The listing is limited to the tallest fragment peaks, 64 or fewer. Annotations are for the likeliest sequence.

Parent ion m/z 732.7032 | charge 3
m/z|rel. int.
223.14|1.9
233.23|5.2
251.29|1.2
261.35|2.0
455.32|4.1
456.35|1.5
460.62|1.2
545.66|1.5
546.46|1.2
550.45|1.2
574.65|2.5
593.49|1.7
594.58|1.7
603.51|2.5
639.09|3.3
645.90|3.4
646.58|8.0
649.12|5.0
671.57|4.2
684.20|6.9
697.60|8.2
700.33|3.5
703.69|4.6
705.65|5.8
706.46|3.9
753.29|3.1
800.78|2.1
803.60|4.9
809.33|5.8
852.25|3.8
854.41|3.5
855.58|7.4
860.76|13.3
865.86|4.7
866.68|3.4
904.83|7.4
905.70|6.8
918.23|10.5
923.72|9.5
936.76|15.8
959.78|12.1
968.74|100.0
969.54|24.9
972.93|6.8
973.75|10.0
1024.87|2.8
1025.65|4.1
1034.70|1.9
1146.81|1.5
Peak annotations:
m/z 639.09: y10²⁺
m/z 703.69: y11²⁺ +E
m/z 803.60: y13²⁺ +TV
m/z 860.76: y14²⁺ +N
m/z 918.23: y15²⁺ +D
m/z 968.74: y16²⁺ +T
m/z 603.51: b10²⁺
m/z 700.33: b12-H2O²⁺
m/z 233.23: a2
m/z 959.78: y16-H2O²⁺ or y16-NH3²⁺
Best candidate: FITDNTVEERIVERAEM(ox)K - confident
Elemental formula: C93H154N26O33S | Mass error: -0.7 ppm | Bond coverage: 7 of 17 | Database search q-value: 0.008 | Protein's organism: Gallus gallus

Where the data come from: Species: Gallus gallus. enzyme=trypsin. The data come from LTQ Orbitrap Velos. Fragment masses are of low resolution, good to about 0.5 m/z.